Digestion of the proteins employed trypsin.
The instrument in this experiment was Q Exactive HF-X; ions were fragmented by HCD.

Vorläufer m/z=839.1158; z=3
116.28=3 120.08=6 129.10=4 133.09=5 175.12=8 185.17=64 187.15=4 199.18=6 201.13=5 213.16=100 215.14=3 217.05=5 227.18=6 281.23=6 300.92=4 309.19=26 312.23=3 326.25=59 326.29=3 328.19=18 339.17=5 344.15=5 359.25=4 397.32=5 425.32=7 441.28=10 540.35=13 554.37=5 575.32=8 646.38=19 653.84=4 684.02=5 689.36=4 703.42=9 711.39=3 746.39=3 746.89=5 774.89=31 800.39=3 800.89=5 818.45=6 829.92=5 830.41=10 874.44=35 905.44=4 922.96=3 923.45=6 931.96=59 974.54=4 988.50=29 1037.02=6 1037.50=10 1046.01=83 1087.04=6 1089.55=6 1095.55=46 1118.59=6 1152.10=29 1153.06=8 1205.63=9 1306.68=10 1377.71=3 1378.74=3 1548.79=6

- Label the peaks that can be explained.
  175.12: y1 +R; 359.25: y3 +LA; 575.32: y5 +SE; 703.42: y6 +K; 818.45: y7 +D; 974.54: y9 +GV; 1118.59: y11 +GS; 1205.63: y12 +S; 1306.68: y13 +T; 653.84: y13^2; 1377.71: y14 +A; 689.36: y14^2; 746.39: y15^2 +N; 1548.79: y16 +G; 774.89: y16^2; 874.44: y18^2 +AQ; 931.96: y19^2 +D; 988.50: y20^2 +I; 1046.01: y21^2 +D; 1095.55: y22^2 +V; 1152.10: y23^2 +L; 213.16: b2 +VL; 326.25: b3 +L; 425.32: b4 +V; 540.35: b5 +D; 829.92: y17-H2O^2; 830.41: y17-NH3^2; 922.96: y19-H2O^2; 923.45: y19-NH3^2; 1037.02: y21-H2O^2; 1037.50: y21-NH3^2; 1087.04: y22-NH3^2; 185.17: a2; 397.32: a4; 199.18: internal LL-CO; 227.18: internal LL; 328.19: internal LVD; 344.15: internal DID; 441.28: internal LLVD; 746.89: y15^2 iso1

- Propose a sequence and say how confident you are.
  VLLVDIDAQGNATSGSGVDKSELAR - 99%

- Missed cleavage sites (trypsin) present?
  Yes: after K20 (1 in all).